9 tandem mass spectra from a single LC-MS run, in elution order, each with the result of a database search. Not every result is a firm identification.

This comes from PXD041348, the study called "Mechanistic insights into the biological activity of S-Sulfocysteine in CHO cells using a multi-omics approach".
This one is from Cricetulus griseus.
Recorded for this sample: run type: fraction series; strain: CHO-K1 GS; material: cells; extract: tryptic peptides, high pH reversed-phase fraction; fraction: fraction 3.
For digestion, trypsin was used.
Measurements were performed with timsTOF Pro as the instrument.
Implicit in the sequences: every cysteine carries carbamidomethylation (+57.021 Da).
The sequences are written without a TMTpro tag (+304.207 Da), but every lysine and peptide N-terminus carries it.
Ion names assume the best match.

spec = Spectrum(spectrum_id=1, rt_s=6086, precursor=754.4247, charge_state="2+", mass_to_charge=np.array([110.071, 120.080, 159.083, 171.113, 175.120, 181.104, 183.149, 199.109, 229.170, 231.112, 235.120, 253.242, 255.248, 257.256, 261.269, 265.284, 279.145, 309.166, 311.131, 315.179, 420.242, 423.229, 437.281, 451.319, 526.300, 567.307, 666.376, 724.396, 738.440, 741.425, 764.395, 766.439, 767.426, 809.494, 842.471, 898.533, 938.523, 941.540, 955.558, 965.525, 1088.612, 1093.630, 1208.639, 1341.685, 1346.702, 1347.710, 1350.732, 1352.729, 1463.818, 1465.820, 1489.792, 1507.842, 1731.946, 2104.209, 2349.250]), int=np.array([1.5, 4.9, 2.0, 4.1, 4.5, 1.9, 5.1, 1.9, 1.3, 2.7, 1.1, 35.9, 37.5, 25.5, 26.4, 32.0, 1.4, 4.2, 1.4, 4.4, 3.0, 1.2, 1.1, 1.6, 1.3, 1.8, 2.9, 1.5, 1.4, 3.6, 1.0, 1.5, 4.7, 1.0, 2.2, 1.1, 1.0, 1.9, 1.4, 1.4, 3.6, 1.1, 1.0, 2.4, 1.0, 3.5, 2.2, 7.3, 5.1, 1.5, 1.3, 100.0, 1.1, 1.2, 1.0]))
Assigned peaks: imm F (120.080), y1 (175.120), y3-H2O (315.179), b1 (420.242), y5-NH3 (526.300), b2 (567.307), b3 (666.376), y7-NH3 (724.396), y7 (741.425), b4 (767.426), y8 (842.471), y9 (941.540), b6 (965.525), y10 (1088.612), prec (1507.842)
Putative IDs:
1) DFVTPTPLGTR: 90%
Share of listed intensity explained: 38%
Bonds covered: 6 of 10
Observed mass: 1506.835 Da
Order taken from the database: P5-T6, P7-T10

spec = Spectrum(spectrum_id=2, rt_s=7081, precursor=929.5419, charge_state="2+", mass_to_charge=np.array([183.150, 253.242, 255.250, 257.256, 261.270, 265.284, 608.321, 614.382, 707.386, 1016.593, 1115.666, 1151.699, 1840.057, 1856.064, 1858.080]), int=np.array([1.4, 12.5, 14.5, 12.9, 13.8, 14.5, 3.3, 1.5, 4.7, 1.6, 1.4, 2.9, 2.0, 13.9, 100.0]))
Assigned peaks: b3 (608.321), y2 (614.382), b4 (707.386), b7 (1016.593), b8 (1115.666), y7 (1151.699), prec (1858.080)
Putative IDs:
1) STDVPLVVEYK: 90%
Share of listed intensity explained: 57%
Bonds covered: 5 of 10
Protein match: Proliferating cell nuclear antigen (PCNA, P57761)
Observed mass: 1857.069 Da
Order taken from the database: S1-D3, P5-V7, Y10-K11

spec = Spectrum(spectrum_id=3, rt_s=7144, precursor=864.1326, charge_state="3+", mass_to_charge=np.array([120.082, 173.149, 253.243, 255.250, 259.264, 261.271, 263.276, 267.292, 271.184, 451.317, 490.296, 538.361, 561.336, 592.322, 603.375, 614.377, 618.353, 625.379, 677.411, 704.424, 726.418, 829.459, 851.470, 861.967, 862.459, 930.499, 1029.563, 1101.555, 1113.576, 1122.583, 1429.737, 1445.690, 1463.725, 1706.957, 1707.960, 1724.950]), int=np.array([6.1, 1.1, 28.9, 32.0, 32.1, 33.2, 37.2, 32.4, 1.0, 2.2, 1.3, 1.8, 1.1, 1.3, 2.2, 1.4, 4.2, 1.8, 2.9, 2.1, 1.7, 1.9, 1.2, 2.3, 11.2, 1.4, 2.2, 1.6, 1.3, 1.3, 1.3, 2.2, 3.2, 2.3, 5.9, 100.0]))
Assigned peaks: imm F (120.082), y1 (451.317), y3 (625.379), b4 (677.411)
Putative IDs:
1) TGTLPDGTVFDTNIQTSSK: 90%
Share of listed intensity explained: 4%
Bonds covered: 3 of 18
Observed mass: 2589.376 Da
Order taken from the database: T1-L4, P5-T16

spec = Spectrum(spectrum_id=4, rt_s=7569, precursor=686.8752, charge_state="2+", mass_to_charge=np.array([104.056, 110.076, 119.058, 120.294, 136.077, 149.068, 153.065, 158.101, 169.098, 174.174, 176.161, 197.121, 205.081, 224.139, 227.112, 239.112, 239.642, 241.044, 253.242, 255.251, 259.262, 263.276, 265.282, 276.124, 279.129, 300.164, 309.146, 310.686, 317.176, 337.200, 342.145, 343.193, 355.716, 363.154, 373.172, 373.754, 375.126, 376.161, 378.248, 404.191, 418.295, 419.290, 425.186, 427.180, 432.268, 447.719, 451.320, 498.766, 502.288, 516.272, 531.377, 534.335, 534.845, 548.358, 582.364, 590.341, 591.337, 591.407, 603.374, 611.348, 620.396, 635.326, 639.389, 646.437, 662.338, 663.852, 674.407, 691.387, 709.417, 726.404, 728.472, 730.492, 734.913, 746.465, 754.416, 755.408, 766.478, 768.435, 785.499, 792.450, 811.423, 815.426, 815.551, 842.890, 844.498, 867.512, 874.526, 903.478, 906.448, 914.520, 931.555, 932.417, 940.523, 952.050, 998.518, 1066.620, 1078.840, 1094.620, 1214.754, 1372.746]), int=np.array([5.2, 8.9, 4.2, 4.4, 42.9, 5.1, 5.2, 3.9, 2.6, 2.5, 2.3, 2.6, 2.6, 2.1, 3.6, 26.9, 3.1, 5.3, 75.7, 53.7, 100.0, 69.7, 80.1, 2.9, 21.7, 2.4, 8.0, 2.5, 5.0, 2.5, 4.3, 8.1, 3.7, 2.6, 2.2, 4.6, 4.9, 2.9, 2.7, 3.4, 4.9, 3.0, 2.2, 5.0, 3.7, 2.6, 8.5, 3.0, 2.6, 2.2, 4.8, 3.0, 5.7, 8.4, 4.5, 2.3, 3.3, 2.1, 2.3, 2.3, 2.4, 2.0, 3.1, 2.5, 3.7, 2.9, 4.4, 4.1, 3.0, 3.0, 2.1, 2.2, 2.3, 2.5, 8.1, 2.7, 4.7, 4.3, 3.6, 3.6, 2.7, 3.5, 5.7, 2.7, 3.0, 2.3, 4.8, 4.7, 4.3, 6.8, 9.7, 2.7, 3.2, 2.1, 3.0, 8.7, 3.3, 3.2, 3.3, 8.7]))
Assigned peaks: imm Y (136.077), y2 (279.129), b1 (418.295), b2 (531.377), b4 (746.465), b6 (874.526), b7-NH3 (914.520), b7 (931.555), a8 (1066.620), b8 (1094.620)
Putative IDs:
1) LLNTAGGYPY: 40%
Observed mass: 1371.736 Da

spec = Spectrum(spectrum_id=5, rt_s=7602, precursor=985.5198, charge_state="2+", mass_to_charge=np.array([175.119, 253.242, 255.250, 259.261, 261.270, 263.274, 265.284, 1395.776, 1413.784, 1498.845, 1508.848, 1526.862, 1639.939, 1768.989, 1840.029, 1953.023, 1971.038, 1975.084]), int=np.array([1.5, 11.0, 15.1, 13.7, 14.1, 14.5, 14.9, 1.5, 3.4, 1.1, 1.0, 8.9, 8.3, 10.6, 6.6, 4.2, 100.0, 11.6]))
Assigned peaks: y1 (175.119)
Putative IDs:
1) NLTATSCEPLASVFR: 60%
Observed mass: 1969.025 Da

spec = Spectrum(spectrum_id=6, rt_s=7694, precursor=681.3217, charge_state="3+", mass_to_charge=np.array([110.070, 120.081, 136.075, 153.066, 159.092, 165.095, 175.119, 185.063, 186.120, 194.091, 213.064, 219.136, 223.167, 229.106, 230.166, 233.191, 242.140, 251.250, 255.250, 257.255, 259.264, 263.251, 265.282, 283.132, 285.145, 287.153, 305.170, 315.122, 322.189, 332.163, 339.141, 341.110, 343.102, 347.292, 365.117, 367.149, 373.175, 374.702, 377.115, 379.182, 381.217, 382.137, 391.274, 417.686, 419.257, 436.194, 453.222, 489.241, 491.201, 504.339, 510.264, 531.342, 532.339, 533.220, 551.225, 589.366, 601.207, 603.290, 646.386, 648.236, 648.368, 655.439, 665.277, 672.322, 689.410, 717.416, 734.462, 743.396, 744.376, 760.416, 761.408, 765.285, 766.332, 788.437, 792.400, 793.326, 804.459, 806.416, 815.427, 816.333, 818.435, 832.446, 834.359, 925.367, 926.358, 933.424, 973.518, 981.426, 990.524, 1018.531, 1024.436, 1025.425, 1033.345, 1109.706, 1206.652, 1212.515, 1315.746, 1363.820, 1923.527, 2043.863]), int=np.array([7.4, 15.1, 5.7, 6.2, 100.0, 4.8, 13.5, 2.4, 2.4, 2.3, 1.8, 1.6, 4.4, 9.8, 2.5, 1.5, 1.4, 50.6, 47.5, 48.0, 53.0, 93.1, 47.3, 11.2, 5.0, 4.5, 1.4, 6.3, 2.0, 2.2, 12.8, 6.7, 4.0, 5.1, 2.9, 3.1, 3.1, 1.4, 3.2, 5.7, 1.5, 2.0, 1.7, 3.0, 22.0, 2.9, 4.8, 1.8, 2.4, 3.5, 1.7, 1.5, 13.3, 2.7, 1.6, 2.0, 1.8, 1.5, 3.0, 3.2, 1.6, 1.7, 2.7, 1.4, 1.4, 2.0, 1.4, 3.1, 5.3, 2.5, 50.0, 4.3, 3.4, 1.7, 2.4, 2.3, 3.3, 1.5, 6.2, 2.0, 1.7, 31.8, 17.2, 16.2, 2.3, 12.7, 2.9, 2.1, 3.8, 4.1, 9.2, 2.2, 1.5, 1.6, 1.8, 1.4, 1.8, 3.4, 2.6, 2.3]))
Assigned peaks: imm F (120.081), imm W (159.092), y1 (175.119), y2 (322.189), b1 (419.257), y3-NH3 (436.194), y3 (453.222), a2 (504.339), b2 (532.339), y4-NH3 (551.225), b3 (646.386), y5-NH3 (665.277), b4-H2O (743.396), b4-NH3 (744.376), b4 (761.408), a5 (804.459), b5-NH3 (815.427), b5 (832.446), y7 (925.367), b6 (1018.531), y8 (1024.436)
Putative IDs:
1) NINDAWVCT(-18.01)NDMFR: 75%
2) NINDAWVCTND(-18.01)MFR: 5%
Observed mass: 2040.943 Da

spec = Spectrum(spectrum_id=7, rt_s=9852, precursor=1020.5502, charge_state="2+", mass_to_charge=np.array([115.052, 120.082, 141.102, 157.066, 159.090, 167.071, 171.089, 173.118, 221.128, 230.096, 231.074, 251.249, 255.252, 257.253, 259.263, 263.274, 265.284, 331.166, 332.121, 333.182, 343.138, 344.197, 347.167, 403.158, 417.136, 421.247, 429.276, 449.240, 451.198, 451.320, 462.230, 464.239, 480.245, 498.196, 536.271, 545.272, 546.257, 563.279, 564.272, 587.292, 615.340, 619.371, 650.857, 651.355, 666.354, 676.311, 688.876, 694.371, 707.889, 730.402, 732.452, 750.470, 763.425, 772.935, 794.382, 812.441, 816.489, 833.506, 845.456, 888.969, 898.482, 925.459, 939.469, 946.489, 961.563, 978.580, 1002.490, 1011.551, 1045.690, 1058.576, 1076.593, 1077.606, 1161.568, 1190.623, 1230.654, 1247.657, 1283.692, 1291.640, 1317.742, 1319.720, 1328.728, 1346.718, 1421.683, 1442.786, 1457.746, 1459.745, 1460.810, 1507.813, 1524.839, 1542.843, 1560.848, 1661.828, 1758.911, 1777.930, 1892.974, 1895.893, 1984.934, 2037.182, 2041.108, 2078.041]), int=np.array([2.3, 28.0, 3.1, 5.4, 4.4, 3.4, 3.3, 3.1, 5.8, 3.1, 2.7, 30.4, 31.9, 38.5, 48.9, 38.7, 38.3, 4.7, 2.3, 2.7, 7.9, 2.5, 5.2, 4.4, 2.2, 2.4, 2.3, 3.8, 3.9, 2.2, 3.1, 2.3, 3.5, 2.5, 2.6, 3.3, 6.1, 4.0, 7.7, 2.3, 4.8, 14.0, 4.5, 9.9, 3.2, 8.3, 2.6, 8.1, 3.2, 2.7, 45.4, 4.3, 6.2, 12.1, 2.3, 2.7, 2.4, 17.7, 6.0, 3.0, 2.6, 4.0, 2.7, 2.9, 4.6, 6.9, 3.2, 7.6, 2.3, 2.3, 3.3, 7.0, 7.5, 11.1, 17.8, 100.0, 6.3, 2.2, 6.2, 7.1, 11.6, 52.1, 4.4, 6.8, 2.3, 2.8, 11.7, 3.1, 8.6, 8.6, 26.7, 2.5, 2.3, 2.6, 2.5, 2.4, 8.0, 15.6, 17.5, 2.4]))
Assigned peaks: imm F (120.082), y3 (333.182), int(LTFS) (449.240), y4-H2O (462.230), y4 (480.245), y5-H2O (563.279), y5-NH3 (564.272), b3 (619.371), y6 (694.371), b4 (732.452), b5-NH3 (816.489), b5 (833.506), y9-H2O (946.489), b6 (961.563), prec-H2O²⁺ (1011.551), b7-H2O (1058.576), b7 (1076.593), b8 (1190.623), b9 (1247.657), y12-NH3 (1291.640), b10-H2O (1328.728), b10 (1346.718), b11-NH3 (1442.786), b12-H2O (1542.843), b12 (1560.848), b14-NH3 (1777.930)
Putative IDs:
1) SNLLTQDNGVLTFSNL: 99%
Share of listed intensity explained: 41%
Bonds covered: 10 of 15
Protein match: Nodal modulator 1 (LOC100752363, A0A3L7HFY2)
Observed mass: 2039.086 Da
Order taken from the database: S1-L3, L11-T12, S14-L16

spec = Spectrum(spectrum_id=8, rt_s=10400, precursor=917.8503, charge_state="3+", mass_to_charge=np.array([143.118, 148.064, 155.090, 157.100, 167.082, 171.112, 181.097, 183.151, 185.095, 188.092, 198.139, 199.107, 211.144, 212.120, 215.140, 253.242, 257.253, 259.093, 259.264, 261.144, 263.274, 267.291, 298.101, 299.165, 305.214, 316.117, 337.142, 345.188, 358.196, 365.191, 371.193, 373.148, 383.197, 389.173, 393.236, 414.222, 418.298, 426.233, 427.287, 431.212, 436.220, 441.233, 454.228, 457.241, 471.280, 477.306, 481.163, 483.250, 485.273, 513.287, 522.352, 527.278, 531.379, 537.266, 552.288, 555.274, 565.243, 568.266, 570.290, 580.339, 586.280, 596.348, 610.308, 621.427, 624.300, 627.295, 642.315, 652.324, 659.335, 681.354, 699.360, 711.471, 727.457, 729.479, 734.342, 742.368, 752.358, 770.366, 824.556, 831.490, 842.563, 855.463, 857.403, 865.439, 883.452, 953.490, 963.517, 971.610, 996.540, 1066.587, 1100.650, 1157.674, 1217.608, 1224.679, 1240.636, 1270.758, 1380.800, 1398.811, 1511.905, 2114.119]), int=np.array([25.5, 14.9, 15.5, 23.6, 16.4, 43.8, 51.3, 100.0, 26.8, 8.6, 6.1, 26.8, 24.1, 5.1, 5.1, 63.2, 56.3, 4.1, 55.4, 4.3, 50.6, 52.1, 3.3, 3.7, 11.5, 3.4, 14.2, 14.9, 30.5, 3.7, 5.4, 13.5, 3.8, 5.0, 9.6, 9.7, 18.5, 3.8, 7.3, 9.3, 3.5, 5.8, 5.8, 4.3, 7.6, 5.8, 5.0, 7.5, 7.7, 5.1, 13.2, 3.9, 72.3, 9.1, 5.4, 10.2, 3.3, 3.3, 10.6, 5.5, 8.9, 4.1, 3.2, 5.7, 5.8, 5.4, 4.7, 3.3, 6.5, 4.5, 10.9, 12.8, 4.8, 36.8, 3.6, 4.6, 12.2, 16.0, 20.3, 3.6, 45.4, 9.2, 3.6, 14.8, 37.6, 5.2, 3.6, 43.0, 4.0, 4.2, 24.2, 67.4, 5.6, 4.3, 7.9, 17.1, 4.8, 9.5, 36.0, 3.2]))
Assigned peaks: y2 (261.144), cleaved tag (305.214), y3 (358.196), int(PTAT) (371.193), b1 (418.298), int(QLPS) (426.233), int(PTLE) (441.233), int(PSPTA) (454.228), y4 (471.280), b2 (531.379), int(PSPTAT) (555.274), int(PTATSQ) (586.280), int(PTLEEG) (627.295), b4-H2O (711.471), b4 (729.479), b5-H2O (824.556), b5 (842.563), b6 (971.610), b7 (1100.650), b8 (1157.674), y12 (1240.636), b9 (1270.758), b10-H2O (1380.800), b10 (1398.811), b11 (1511.905)
Putative IDs:
1) IIPTLEEGLQLPSPTATSQLPLE: 99%
Share of listed intensity explained: 33%
Bonds covered: 13 of 22
Protein match: Heterogeneous nuclear ribonucleoprotein K (Hnrnpk, A0A8C2MJP9)
Observed mass: 2750.529 Da
Order taken from the database: P3-T4, P12-Q19, L22-E23

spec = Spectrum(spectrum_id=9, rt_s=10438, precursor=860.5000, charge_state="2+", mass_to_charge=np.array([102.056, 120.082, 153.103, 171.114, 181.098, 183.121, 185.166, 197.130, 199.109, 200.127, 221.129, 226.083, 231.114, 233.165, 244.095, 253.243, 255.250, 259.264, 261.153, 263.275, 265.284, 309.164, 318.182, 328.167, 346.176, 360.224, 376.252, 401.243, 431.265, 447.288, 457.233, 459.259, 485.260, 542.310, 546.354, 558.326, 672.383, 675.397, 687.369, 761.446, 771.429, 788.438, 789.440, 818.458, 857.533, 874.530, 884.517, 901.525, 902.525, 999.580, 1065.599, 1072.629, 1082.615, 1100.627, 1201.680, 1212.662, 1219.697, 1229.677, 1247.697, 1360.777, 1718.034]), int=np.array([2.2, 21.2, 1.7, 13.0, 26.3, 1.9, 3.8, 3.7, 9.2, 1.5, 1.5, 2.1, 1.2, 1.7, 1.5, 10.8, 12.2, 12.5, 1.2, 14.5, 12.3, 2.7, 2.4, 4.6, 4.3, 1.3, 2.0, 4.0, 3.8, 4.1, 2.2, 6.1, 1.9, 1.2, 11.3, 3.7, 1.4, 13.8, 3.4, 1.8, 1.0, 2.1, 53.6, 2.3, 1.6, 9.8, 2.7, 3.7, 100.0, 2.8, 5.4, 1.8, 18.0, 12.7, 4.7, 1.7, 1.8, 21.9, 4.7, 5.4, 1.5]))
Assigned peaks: imm E (102.056), imm F (120.082), int(AV) (171.114), int(PT-H2O) (181.098), int(PT) (199.109), int(PTF-H2O) (328.167), int(PTF) (346.176), b1 (376.252), b2 (447.288), int(LPTF) (459.259), b3 (546.354), int(PTFLV) (558.326), b4 (675.397), int(PTFLVE) (687.369), a5 (761.446), b5-H2O (771.429), b5 (789.440), y7 (818.458), a6 (874.530), b6-H2O (884.517), b6 (902.525), b7 (999.580), a8 (1072.629), b8-H2O (1082.615), b8 (1100.627), a9 (1219.697), b9-H2O (1229.677), b9 (1247.697), b10 (1360.777)
Putative IDs:
1) AAVENLPTFLVEL: 99%
Share of listed intensity explained: 74%
Bonds covered: 10 of 12
Protein match: Importin subunit beta-1 (Kpnb1, A0A8C2MAC8)
Observed mass: 1718.985 Da
Order taken from the database: V11-L13